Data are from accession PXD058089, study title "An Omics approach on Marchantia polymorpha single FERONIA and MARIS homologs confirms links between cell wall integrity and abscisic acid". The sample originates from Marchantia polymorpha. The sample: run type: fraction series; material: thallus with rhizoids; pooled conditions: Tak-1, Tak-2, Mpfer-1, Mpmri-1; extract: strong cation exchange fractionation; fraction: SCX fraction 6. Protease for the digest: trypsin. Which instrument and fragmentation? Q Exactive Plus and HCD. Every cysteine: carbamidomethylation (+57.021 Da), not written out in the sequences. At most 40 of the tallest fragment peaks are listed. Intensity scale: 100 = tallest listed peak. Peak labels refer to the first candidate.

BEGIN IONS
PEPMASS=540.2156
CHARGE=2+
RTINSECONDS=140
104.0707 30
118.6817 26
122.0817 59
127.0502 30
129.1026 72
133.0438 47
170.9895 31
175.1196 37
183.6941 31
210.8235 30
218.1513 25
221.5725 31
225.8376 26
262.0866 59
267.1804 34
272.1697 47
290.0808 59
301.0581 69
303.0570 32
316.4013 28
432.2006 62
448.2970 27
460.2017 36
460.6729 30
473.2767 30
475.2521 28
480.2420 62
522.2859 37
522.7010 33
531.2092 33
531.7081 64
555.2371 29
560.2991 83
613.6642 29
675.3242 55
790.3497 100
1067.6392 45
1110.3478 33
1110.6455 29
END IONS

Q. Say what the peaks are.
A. {"175.1196": "y_1", "272.1697": "y_2", "432.2006": "y_3", "560.2991": "y_4", "675.3242": "y_5", "790.3497": "y_6", "460.2017": "y_7^2", "290.0808": "b_2", "133.0438": "a_1", "262.0866": "a_2", "531.2092": "p-H2O^2", "531.7081": "p-NH3^2"}

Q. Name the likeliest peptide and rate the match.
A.
* CEDDKCPR	0.99

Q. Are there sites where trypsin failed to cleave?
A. After K5; 1 in total.

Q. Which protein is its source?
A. protein-synthesizing GTPase (AXG93_891s1120, A0A176VKA8), residues 82 to 89; the same sequence is also encoded elsewhere (other genes: 1).